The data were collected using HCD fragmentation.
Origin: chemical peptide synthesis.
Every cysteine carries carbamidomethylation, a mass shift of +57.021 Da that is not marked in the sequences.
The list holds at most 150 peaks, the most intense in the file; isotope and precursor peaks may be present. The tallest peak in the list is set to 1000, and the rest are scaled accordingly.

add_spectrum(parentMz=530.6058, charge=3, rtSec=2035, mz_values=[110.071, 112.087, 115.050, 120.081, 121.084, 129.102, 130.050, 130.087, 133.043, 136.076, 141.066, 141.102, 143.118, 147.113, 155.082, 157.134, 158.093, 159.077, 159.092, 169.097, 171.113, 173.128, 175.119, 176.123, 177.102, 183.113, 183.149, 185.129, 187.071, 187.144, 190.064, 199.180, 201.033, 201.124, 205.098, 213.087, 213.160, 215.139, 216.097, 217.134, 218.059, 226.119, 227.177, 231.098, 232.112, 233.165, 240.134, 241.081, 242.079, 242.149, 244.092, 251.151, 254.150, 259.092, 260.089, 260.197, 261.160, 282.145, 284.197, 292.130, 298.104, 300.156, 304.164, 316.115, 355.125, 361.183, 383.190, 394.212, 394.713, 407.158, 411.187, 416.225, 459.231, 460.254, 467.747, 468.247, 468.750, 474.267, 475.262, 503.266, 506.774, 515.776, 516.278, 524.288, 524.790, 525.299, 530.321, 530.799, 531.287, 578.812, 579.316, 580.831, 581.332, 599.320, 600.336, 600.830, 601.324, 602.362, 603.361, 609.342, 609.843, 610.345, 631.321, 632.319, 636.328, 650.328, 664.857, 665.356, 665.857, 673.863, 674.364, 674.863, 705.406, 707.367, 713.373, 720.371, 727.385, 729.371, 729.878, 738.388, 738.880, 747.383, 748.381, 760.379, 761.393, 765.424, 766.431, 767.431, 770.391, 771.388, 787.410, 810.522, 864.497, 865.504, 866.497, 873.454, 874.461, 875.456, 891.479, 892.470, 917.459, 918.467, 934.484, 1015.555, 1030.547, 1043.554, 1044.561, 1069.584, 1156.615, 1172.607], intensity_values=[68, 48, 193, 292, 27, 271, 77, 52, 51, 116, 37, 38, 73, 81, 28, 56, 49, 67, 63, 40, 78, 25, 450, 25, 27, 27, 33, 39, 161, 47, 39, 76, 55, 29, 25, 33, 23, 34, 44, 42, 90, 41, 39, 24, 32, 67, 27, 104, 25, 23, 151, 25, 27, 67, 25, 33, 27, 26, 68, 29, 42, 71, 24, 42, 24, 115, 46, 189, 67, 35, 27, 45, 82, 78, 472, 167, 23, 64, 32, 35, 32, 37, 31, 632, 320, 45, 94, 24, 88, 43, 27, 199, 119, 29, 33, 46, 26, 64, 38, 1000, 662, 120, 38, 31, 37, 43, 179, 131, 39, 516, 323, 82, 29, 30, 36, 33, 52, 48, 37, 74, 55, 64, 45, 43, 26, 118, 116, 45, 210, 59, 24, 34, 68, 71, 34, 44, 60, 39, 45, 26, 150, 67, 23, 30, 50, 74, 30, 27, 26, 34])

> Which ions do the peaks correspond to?
R-17 immonium (112.087), b2 (115.050), F immonium (120.081), F immonium+i (121.084), int GL-28 (143.118), y1-17 (158.093), int GE-28 (159.077), int GL (171.113), y1 (175.119), y1+i (176.123), int FG-28 (177.102), int GE (187.071), int LL-28 (199.180), int FG (205.098), a3 (216.097), int LL (227.177), int EE-28 (231.098), int LF-28 (233.165), int EE-18 (241.081), b3 (244.092), int EE (259.092), int LF (261.160), int EGL-18 (282.145), int GLL (284.197), int GEE-18 (298.104), int EGL (300.156), y2 (304.164), int GEE (316.115), b4-18 (355.125), y3 (361.183), y7(2+) (394.212), y7(2+)+i (394.713), y8-17(2+) (459.231), y4 (460.254), y8(2+) (467.747), y8(2+)+i (468.247), y8(2+)+2i (468.750), y9-17(2+) (515.776), y9-17(2+)+i (516.278), y9(2+) (524.288), y9(2+)+i (524.790), y10(2+) (580.831), y10(2+)+i (581.332), y5-17 (599.320), y11-18(2+) (600.336), y11-17(2+) (600.830), y11(2+) (609.342), y11(2+)+i (609.843), y11(2+)+2i (610.345), y12-18(2+) (664.857), y12-18(2+)+i (665.356), y12-18(2+)+2i (665.857), y12(2+) (673.863), y12(2+)+i (674.364), y12(2+)+2i (674.863), y6-17 (713.373), y13(2+) (738.388), y7-17 (770.391), y7-17+i (771.388), y7 (787.410), y8-17 (917.459), y8-17+i (918.467), y8 (934.484), y9-17 (1030.547)

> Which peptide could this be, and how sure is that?
GGEEGLLFGNRVGER
Conf.: almost certain

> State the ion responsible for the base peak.
The peak at m/z 609.342 is the ion y11(2+), which here means the last 11 residues (GLLFGNRVGER), charge 2+.

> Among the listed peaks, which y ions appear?
y1, y2, y3, y4, y7, y8, y9, y10, y11, y12 and y13.

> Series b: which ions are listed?
b2 and b3.